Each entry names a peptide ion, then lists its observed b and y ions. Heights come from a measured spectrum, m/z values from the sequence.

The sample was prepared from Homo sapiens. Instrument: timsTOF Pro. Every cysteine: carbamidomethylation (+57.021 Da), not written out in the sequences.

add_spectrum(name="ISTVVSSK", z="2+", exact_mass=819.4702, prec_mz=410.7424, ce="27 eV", peakList=[(234.14, 42, "y2"), (321.18, 17, "y3"), (420.25, 52, "y4"), (519.31, 36, "y5"), (620.36, 100, "y6"), (674.37, 30, "b7"), (707.39, 61, "y7")])

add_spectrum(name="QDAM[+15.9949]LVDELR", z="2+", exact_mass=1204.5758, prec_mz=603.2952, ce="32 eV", peakList=[(288.20, 17, "y2"), (315.13, 34, "b3"), (417.25, 43, "y3"), (462.17, 18, "b4"), (532.27, 44, "y4"), (575.25, 16, "b5"), (631.34, 100, "y5"), (674.32, 31, "b6"), (744.43, 76, "y6"), (789.34, 18, "b7"), (891.46, 23, "y7"), (918.39, 25, "b8"), (962.50, 33, "y8"), (1077.52, 29, "y9")])

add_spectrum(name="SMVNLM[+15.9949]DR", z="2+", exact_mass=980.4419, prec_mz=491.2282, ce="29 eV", peakList=[(290.15, 62, "y2"), (437.18, 46, "y3"), (545.28, 100, "b5"), (550.27, 54, "y4"), (664.31, 92, "y5"), (763.38, 55, "y6")])

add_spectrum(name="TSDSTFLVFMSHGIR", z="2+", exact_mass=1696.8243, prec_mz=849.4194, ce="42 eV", peakList=[(345.22, 61, "y3"), (391.15, 99, "b4"), (482.28, 53, "y4"), (492.19, 45, "b5"), (569.32, 98, "y5"), (639.26, 41, "b6"), (700.36, 55, "y6"), (752.35, 73, "b7"), (847.42, 100, "y7"), (946.49, 66, "y8"), (998.48, 50, "b9"), (1059.58, 50, "y9"), (1206.65, 43, "y10"), (1307.69, 26, "y11"), (1509.75, 41, "y13")])

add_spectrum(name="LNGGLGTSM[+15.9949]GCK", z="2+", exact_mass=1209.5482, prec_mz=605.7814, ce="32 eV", peakList=[(699.28, 100, "y6"), (756.30, 65, "y7"), (869.39, 49, "y8"), (926.41, 32, "y9"), (983.43, 50, "y10"), (1097.47, 6, "y11")])

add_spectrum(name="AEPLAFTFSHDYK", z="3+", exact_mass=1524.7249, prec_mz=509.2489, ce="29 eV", peakList=[(310.18, 49, "y2"), (425.20, 100, "y3"), (449.21, 71, "y7^2+"), (522.74, 84, "y8^2+"), (558.26, 97, "y9^2+"), (562.26, 43, "y4"), (629.33, 66, "b6"), (649.29, 52, "y5"), (663.33, 23, "y11^2+"), (796.36, 49, "y6"), (897.41, 86, "y7"), (1044.48, 38, "y8"), (1115.52, 42, "y9"), (1228.60, 39, "y10")])

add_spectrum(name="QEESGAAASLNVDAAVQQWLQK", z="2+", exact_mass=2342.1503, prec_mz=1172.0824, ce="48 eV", peakList=[(830.45, 84, "y6"), (831.35, 100, "b9"), (929.52, 58, "y7"), (944.43, 56, "b10"), (1000.56, 75, "y8")])

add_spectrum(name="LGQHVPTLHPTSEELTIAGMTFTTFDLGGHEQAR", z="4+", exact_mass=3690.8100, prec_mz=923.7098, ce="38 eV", peakList=[(503.26, 26, "y4"), (535.30, 33, "b5"), (565.27, 57, "y10^2+"), (640.32, 24, "y5"), (697.34, 49, "y6"), (754.36, 37, "y7"), (763.88, 49, "b14^2+"), (820.43, 25, "b15^2+"), (846.48, 37, "b8"), (867.44, 17, "y8"), (884.41, 34, "y16^2+"), (919.93, 100, "y17^2+"), (927.49, 44, "b17^2+"), (963.01, 29, "b18^2+"), (976.47, 66, "y18^2+"), (982.47, 5, "y9"), (983.54, 47, "b9"), (1026.99, 38, "y19^2+"), (1230.59, 24, "y11"), (1331.63, 50, "y12")])

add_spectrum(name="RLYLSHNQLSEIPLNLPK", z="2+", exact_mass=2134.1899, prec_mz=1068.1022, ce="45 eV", peakList=[(471.29, 100, "y4"), (770.43, 88, "b6"), (794.51, 83, "y7"), (884.47, 40, "b7"), (1341.69, 94, "b11")])

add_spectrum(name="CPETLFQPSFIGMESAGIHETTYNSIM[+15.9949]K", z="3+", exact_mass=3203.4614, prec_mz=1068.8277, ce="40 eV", peakList=[(258.09, 49, "b2"), (488.18, 87, "b4"), (601.27, 49, "b5"), (705.34, 71, "y12^2+"), (748.33, 100, "b6"), (876.39, 68, "b7"), (973.47, 32, "y8"), (1116.51, 40, "b20^2+"), (1165.05, 87, "y21^2+"), (1167.03, 58, "b21^2+"), (1239.57, 51, "y10"), (1302.61, 66, "y23^2+"), (1359.15, 75, "y24^2+"), (1409.67, 44, "y12"), (1474.20, 28, "y26^2+")])

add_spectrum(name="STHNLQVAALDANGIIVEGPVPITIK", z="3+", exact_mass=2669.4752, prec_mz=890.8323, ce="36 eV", peakList=[(260.20, 23, "y2"), (361.24, 13, "y3"), (412.77, 33, "y8^2+"), (426.22, 37, "b8^2+"), (440.19, 19, "b4"), (461.74, 33, "b9^2+"), (474.33, 13, "y4"), (477.29, 42, "y9^2+"), (518.28, 29, "b10^2+"), (526.82, 48, "y10^2+"), (553.27, 30, "b5"), (571.38, 72, "y5"), (575.80, 24, "b11^2+"), (583.36, 31, "y11^2+"), (611.31, 28, "b12^2+"), (639.91, 32, "y12^2+"), (668.42, 34, "y13^2+"), (681.33, 21, "b6"), (696.85, 91, "b14^2+"), (753.39, 42, "b15^2+"), (767.50, 70, "y7"), (780.40, 21, "b7"), (809.93, 37, "b16^2+"), (824.52, 100, "y8"), (851.44, 30, "b8"), (859.47, 45, "b17^2+"), (922.47, 39, "b9"), (952.50, 29, "b19^2+"), (953.57, 66, "y9"), (995.58, 16, "y20^2+"), (1001.02, 30, "b20^2+"), (1035.56, 32, "b10"), (1050.56, 24, "b21^2+"), (1052.64, 59, "y10"), (1059.61, 15, "y21^2+"), (1150.59, 12, "b11"), (1155.63, 12, "b23^2+"), (1165.72, 21, "y11"), (1206.15, 22, "b24^2+"), (1221.62, 17, "b12"), (1262.69, 8, "b25^2+"), (1278.80, 31, "y12"), (1335.67, 12, "b13"), (1335.82, 16, "y13"), (1392.69, 17, "b14"), (1449.87, 26, "y14"), (1505.77, 5, "b15"), (1618.85, 9, "b16")])